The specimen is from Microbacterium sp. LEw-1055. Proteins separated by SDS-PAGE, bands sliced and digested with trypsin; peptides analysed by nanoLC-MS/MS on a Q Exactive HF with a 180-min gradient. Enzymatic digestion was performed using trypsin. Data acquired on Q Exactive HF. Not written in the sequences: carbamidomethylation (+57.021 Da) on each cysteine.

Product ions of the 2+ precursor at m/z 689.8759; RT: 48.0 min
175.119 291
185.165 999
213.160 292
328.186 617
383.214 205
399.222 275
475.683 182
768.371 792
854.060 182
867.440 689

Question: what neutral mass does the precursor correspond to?
Take the m/z, subtract 1.00728, multiply what remains by 2, and you get 1377.737 Da.

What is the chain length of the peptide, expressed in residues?
13 residues long.

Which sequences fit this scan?
LVDAIVAQADAHR
Confidence: almost certain, 99%

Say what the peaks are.
175.119 is y1+, 383.214 is y3+, 768.371 is y7+, 867.440 is y8+, 213.160 is b2+, 328.186 is b3+, 399.222 is b4+, 185.165 is a2+